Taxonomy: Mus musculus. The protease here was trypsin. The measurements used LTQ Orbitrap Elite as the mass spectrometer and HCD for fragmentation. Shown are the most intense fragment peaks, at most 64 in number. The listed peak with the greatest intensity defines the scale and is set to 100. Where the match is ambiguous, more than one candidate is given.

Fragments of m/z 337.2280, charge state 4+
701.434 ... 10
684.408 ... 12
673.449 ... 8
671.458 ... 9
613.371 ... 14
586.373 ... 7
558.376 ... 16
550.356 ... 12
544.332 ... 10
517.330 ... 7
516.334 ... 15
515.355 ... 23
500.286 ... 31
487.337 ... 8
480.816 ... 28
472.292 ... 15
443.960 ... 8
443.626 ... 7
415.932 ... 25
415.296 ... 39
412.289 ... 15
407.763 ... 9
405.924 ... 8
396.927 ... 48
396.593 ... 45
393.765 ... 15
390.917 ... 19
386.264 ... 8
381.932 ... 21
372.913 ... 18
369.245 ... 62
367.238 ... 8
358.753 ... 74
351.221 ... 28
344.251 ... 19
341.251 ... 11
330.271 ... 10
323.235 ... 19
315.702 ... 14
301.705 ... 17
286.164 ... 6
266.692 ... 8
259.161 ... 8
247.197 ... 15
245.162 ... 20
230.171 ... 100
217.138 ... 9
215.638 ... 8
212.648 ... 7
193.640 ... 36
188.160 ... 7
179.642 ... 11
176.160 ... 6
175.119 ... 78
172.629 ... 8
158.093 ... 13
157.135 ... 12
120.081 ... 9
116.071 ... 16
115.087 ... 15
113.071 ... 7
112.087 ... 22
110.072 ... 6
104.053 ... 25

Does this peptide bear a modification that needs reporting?
Yep: a TMT 6/10/11-plex tag on the N-terminus and a TMT 6/10/11-plex tag on K6.

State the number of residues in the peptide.
Number of residues: 7.

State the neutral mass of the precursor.
Result 1344.883 Da; calc: (m/z − 1.00728) × 4.

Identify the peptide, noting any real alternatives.
1) [+229.1629]-RMLAIK[+229.1629]R | 0.99

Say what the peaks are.
104.05 imm. M, 112.09 imm. R-NH3, 158.09 y1-NH3, 175.12 y1, 193.64 b1++, 230.17 whole tag, 259.16 b2++, 266.69 y2++, 315.70 b3++, 323.24 y3++, 351.22 b4++, 358.75 y4++, 407.76 b5++, 415.30 y5++, 480.82 y6++, 500.29 b2-NH3, 515.36 y2-NH3, 613.37 b3-NH3, 673.45 precursor++, 684.41 b4-NH3, 701.43 b4

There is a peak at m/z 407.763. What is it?
You are looking at b5++ at m/z 407.763, which corresponds to the first 5 residues (RMLAI), charge 2+.

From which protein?
Large ribosomal subunit protein eL42 (Rpl36a, P83882), residues 81 to 87.

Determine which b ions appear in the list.
b1, b2, b3, b4 and b5.

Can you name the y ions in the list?
y1, y2, y3, y4, y5 and y6.